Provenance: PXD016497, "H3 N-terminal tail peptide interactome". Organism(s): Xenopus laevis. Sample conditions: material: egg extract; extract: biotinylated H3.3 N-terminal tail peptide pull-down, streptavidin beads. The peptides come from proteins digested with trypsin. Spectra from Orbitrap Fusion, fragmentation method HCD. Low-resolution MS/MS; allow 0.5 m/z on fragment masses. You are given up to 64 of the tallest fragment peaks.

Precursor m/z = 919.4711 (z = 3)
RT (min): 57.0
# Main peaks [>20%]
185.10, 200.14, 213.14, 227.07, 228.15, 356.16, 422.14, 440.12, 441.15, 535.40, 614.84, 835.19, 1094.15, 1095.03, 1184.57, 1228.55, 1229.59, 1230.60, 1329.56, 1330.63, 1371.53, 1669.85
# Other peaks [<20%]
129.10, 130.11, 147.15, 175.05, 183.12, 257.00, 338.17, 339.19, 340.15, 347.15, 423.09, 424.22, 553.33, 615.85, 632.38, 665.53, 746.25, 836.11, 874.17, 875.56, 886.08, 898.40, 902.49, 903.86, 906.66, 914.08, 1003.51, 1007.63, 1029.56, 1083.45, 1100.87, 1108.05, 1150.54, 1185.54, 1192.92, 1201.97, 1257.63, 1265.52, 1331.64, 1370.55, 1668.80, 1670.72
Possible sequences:
1) QVQTLESSNTPELTPEEQLSEKLR: fairly confident
Calculated mass: 2755.3876 Da; Error: +1.4 ppm; Share of listed intensity explained: 44%; Cleavages seen: 10 of 23; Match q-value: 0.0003; Neutral mass: 2755.391 Da; Residues the ladder does not order: Q1-V2, S7-T10, P11-L13, P15-L19, S20-L23
Labelled peaks: y1+ 175.05 | y5+ 632.38 | y10+ 1228.55 | y10++ 614.84 | y11+ 1329.56 | y11++ 665.53 | y14+ 1668.80 | y14++ 835.19 | y18++ 1029.56 | y19++ 1094.15 | y20++ 1150.54 | y22++ 1265.52 | b3+ 356.16 | b3-H2O+ 338.17 | b3-NH3+ 339.19 | b4-NH3+ 440.12 | b5-NH3+ 553.33 | a2+ 200.14 | y10+ M+1 1229.59 | y11+ M+1 1330.63 | y14+ M+1 1669.85